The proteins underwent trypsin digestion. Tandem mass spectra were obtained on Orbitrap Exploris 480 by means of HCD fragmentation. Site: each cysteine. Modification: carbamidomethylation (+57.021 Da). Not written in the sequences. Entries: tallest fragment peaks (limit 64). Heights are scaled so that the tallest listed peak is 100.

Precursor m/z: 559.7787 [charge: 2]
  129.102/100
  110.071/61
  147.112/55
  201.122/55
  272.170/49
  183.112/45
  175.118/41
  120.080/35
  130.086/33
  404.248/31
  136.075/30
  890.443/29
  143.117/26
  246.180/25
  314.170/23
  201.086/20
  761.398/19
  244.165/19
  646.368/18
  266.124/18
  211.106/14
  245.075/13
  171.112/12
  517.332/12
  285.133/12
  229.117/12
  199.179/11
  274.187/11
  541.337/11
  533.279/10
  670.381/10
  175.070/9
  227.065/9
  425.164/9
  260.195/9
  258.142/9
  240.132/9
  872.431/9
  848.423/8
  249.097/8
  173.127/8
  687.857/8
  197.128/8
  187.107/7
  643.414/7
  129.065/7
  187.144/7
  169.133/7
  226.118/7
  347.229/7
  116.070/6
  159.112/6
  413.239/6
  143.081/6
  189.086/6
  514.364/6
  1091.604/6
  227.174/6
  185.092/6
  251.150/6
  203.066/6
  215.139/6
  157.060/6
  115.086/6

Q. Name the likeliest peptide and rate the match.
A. {"EVEDEIGSLK": 0.99}

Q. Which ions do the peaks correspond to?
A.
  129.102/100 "y1-H2O+"
  110.071/61 "?"
  147.112/55 "y1+"
  201.122/55 "a2+"
  272.170/49 "?"
  183.112/45 "?"
  175.118/41 "?"
  120.080/35 "?"
  130.086/33 "y1-NH3+"
  404.248/31 "y4+"
  136.075/30 "?"
  890.443/29 "y8+"
  143.117/26 "?"
  246.180/25 "?"
  314.170/23 "?"
  201.086/20 "?"
  761.398/19 "y7+"
  244.165/19 "?"
  646.368/18 "y6+"
  266.124/18 "?"
  211.106/14 "b2-H2O+"
  245.075/13 "?"
  171.112/12 "?"
  517.332/12 "y5+"
  285.133/12 "?"
  229.117/12 "b2+"
  199.179/11 "?"
  274.187/11 "?"
  541.337/11 "?"
  533.279/10 "?"
  670.381/10 "?"
  175.070/9 "?"
  227.065/9 "?"
  425.164/9 "?"
  260.195/9 "y2+"
  258.142/9 "internal-IGS"
  240.132/9 "internal-IGS-H2O"
  872.431/9 "y8-H2O+"
  848.423/8 "?"
  249.097/8 "?"
  173.127/8 "?"
  687.857/8 "?"
  197.128/8 "?"
  187.107/7 "?"
  643.414/7 "?"
  129.065/7 "?"
  187.144/7 "?"
  169.133/7 "?"
  226.118/7 "?"
  347.229/7 "y3+"
  116.070/6 "?"
  159.112/6 "?"
  413.239/6 "?"
  143.081/6 "?"
  189.086/6 "?"
  514.364/6 "?"
  1091.604/6 "?"
  227.174/6 "?"
  185.092/6 "?"
  251.150/6 "?"
  203.066/6 "?"
  215.139/6 "?"
  157.060/6 "?"
  115.086/6 "?"

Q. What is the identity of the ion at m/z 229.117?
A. m/z 229.117, ion b2+, the first 2 residues (EV), charge 1+.

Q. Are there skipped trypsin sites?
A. None present.